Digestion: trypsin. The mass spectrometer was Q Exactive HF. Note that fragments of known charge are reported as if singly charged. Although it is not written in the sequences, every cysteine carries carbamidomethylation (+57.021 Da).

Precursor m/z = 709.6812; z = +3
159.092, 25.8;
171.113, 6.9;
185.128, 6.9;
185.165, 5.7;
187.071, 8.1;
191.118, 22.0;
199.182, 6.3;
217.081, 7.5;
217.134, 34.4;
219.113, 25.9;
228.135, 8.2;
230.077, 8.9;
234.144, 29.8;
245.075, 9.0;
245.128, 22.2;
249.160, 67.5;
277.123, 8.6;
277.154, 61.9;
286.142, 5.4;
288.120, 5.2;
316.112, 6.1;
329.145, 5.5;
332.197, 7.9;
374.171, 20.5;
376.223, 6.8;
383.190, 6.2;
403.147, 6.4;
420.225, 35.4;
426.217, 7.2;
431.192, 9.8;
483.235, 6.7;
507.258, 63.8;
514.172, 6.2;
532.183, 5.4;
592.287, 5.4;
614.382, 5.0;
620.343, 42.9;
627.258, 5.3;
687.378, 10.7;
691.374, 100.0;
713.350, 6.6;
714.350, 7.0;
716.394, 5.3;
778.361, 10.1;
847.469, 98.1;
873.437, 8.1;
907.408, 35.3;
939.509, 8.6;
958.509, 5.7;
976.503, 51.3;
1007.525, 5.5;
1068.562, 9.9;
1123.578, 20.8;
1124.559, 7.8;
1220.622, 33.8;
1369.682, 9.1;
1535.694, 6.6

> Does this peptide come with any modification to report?
None to report.

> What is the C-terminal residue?
That is lysine (K).

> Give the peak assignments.
W immonium 159.09 | int VA 171.11 | int AL 185.13 | int AD 187.07 | int SE 217.08 | int GVA 228.14 | y2 234.14 | int DE 245.08 | y4-H2O²⁺ 245.13 | a2 249.16 | b2 277.15 | int SEA 288.12 | int EAD 316.11 | int EPF 374.17 | b3 376.22 | int SEAD 403.15 | y3 420.23 | int PFEG 431.19 | y4 507.26 | b5 592.29 | y5 620.34 | y6 691.37 | b7 778.36 | y8 847.47 | b8 907.41 | y9-H2O 958.51 | y9 976.50 | y10 1123.58 | y11 1220.62

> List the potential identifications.
IYVSEADEPFEGVALSWSK
Confidence: 0.99